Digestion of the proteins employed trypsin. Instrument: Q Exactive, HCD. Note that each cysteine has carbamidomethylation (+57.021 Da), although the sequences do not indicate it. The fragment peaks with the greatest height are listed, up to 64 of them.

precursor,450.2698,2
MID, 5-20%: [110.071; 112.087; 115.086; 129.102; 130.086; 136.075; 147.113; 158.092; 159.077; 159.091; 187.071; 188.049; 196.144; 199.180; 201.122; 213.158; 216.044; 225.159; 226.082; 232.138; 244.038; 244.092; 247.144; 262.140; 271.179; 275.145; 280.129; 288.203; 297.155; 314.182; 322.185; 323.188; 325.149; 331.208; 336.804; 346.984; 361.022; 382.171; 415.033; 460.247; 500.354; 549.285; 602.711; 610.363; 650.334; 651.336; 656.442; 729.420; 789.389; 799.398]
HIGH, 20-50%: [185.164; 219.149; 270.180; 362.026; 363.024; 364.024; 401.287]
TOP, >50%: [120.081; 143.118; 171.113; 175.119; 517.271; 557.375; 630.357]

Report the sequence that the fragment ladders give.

The precursor m/z of 450.2698 at charge 2+ translates to a neutral mass of 898.525 Da.

We read the y series from the C-terminus, starting from water plus a proton (19.018):
y1 175.119: +156.101 = R
y2 232.138: +57.019 = G
y3 331.208: +99.070 = V
y4 460.247: +129.039 = E
y5 517.271: +57.024 = G
y6 630.357: +113.086 = L/I
y7 729.420: +99.063 = V
Remainder from the last y ion to MH+: 170.11 = possibly A + V, or G + L/I (order not shown)

b series read N-terminus first; origin at a proton (1.007):
b2 171.113: +170.106 = possibly A + V, or G + L/I (order not shown)
b3 270.180: +99.067 = V

Together the steps give <gap 170.106>VLGEVGR, with each open stretch written as its mass. L is written for L/I.

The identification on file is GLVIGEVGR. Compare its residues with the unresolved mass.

GL weighs 170.106, for the gap of 170.106.
Total: 898.524 Da calculated, 898.525 Da from the precursor.

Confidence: firm
Assignments: 112.087 [Imm-R-NH3] | 143.118 [a_2] | 158.092 [y_1-NH3] | 171.113 [b_2] | 175.119 [y_1] | 232.138 [y_2] | 270.180 [b_3] | 314.182 [y_3-NH3] | 331.208 [y_3] | 460.247 [y_4] | 517.271 [y_5] | 630.357 [y_6] | 729.420 [y_7]